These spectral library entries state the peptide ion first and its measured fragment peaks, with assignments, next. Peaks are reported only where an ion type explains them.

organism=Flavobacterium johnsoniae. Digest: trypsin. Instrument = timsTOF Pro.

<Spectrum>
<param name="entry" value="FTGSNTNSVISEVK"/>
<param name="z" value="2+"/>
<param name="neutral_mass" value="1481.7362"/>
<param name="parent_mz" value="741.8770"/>
<mzs>1482.743 1317.654 1234.631 1177.607 1090.593 1004.470 976.530 875.489 761.438 732.858 722.310 674.412 609.314 580.293 575.342 536.785 489.213 462.262 393.175 249.121</mzs>
<intensities>10000 1937 4448 793 716 590 3179 2864 1340 997 884 891 1726 723 758 512 674 1642 919 1320</intensities>
<label>"p" "y13-H2O" "y12" "y11" "y10" "b10-NH3" "y9" "y8" "y7" "p-H2O 2+" "b7" "y6" "y12-NH3 2+" "y11-H2O 2+" "y5" "y10-H2O 2+" "b5-H2O" "y4" "b4" "b2"</label>
</Spectrum>
Assignment confidence: near certain, 99%

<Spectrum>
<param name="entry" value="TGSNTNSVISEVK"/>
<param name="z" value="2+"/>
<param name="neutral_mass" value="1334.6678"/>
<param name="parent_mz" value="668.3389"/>
<mzs>1335.682 1090.567 1090.505 976.528 875.485 674.406 662.271 659.831 659.331 645.246 609.309 580.794 575.340 537.269 536.789 462.257 246.182</mzs>
<intensities>10000 870 1186 2341 2856 2935 1097 6108 1077 1403 1373 2025 2015 790 672 2678 880</intensities>
<label>"p" "y10" "b11" "y9" "y8" "y6" "b7" "p-NH3 2+" "p-H2O 2+" "b7-NH3" "y12-NH3 2+" "y11-NH3 2+" "y5" "y10-NH3 2+" "y10-H2O 2+" "y4" "y2"</label>
</Spectrum>
Assignment confidence: near certain, 99%

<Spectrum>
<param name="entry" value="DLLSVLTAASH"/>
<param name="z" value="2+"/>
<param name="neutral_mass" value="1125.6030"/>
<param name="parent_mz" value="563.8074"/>
<mzs>898.502 880.494 785.415 767.402 698.386 680.371 599.315 554.804 510.288 486.231 429.238 411.220 401.240 385.183 342.199 340.692 314.143 300.195 243.105 225.098 201.122</mzs>
<intensities>1381 498 10000 1122 3225 356 8013 815 1620 2352 854 3611 488 698 595 346 2230 361 1118 361 424</intensities>
<label>"y9" "y9-H2O" "y8" "y8-H2O" "y7" "y7-H2O" "y6" "p-H2O 2+" "b5-H2O" "y5" "b4" "b4-H2O" "a4" "y4" "b3" "y7-H2O 2+" "y3" "internal LSV" "y2" "y2-H2O" "a2"</label>
</Spectrum>
Assignment confidence: near certain, 99%

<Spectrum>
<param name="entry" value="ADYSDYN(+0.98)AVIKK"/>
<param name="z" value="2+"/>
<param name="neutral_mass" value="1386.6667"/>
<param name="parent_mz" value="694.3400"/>
<mzs>1387.675 1201.610 1038.544 951.508 836.494 830.283 685.336 673.426 658.824 552.191 519.774 449.205 419.160 388.291 366.128 348.118 322.141 275.206</mzs>
<intensities>10000 4093 3733 988 443 624 983 704 872 753 314 310 319 1732 731 576 323 456</intensities>
<label>"p" "y10" "y9" "y8" "y7" "b7" "p-H2O 2+" "y6" "y11 2+" "b5" "y9 2+" "internal YN(+0.98)AV" "b4-H2O" "y3" "internal DYS" "internal DYS-H2O" "a3" "y2"</label>
</Spectrum>
Assignment confidence: near certain, 98%